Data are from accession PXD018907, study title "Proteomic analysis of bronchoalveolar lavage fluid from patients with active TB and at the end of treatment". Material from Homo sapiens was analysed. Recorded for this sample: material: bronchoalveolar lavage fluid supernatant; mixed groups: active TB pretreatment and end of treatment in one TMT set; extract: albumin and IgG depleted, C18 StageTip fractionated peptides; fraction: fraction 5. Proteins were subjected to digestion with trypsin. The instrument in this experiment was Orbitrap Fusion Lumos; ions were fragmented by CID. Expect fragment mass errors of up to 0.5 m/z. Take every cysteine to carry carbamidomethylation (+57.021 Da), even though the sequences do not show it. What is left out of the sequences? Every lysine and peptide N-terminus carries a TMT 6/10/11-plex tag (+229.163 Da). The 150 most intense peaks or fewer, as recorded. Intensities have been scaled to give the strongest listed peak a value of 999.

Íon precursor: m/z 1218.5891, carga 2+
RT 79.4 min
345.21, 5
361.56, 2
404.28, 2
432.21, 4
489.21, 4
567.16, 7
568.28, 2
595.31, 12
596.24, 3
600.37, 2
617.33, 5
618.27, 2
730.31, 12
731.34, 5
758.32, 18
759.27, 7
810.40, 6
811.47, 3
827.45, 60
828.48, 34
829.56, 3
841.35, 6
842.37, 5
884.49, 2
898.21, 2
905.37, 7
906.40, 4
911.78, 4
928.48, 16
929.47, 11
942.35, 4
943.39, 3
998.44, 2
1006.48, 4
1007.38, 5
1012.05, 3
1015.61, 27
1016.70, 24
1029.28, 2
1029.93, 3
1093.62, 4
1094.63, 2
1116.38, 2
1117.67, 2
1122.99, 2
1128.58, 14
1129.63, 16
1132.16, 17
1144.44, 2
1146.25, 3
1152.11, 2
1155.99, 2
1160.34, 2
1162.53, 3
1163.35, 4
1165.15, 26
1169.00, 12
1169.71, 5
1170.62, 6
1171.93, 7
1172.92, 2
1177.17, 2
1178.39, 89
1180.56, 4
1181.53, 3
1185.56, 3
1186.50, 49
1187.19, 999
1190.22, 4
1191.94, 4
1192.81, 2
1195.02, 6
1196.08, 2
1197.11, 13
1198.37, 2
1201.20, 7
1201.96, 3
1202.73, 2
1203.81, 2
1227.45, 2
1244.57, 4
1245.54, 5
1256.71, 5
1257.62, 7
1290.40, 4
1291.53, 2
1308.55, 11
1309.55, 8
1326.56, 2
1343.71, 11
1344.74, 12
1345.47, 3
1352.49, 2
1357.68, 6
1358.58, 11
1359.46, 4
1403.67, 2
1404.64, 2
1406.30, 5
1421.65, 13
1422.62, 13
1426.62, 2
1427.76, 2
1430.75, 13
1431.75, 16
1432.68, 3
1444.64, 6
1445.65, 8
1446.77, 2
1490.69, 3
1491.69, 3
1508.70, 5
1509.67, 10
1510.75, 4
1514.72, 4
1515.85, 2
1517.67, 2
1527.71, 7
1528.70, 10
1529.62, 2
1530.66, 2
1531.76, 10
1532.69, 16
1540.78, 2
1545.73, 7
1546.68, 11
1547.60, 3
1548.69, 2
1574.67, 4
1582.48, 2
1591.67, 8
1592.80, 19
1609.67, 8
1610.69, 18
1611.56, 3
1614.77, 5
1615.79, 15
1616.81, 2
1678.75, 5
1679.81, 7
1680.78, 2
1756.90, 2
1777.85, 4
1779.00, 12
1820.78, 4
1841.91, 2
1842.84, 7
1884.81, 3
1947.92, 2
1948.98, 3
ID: DSYYM[+15.9949]TSSQLSTPLQQWR
Confidence in the match: very likely
Mods: oxidation on M5; Chemical formula: C104[13C]4H163N26[15N]O35S; Bonds covered: 2 of 17; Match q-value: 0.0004
Peak annotations: [(827.45, "y6"), (828.48, "y6 iso1"), (1015.61, "y8")]